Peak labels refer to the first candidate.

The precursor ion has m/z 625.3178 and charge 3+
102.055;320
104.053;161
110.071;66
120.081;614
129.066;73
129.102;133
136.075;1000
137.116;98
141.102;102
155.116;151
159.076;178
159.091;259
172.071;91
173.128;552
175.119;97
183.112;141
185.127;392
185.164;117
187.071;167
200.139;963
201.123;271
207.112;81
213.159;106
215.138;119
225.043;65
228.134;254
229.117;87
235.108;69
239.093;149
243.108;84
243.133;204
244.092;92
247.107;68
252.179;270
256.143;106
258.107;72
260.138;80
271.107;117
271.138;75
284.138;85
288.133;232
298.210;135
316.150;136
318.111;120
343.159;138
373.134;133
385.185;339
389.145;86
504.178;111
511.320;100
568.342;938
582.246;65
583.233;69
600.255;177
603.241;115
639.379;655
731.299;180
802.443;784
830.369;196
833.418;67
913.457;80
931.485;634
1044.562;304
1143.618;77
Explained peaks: 185.13: y1 +R[Label:13C(6)15N(4)] | 298.21: y2 +I | 511.32: y4 +NV | 568.34: y5 +G | 639.38: y6 +A | 802.44: y7 +Y | 931.49: y8 +E | 1044.56: y9 +I | 228.13: b2 +NI | 343.16: b3 +D | 600.26: b6 +AGE | 731.30: b7 +M | 830.37: b8 +V | 582.25: b6-H2O | 583.23: b6-NH3 | 200.14: a2 | 129.07: int AG | 159.08: int DA-CO | 172.07: int GN | 185.16: int VI-CO | 187.07: int DA | 201.12: int ID-CO | 207.11: int YA-CO | 213.16: int VI | 215.14: int IE-CO | 229.12: int ID | 235.11: int YA | 243.11: int AGN | 243.13: int IE | 244.09: int DAG | 258.11: int AGE | 271.14: int GNV | 318.11: int GEM | 373.13: int DAGE | 389.15: int AGEM | 102.06: immonium E | 104.05: immonium M | 136.08: immonium Y
Sequences that fit:
* NIDAGEMVIEYAGNVIR[Label:13C(6)15N(4)]: near certain
Monoisotopic mass: 1872.9279 Da
Precursor error: +1.9 ppm
Explained intensity: 69%
Cleavages seen: 12 of 16
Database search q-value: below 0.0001
Protein's organism: Homo sapiens

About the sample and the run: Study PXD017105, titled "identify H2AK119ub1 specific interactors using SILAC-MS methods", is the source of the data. Sample organism: Homo sapiens. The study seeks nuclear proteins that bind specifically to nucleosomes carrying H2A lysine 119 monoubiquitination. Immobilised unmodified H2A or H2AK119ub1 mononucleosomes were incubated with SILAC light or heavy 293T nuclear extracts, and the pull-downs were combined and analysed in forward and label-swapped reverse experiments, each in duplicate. The protease here was trypsin. For these measurements the instrument was Q Exactive and fragmentation was done by HCD.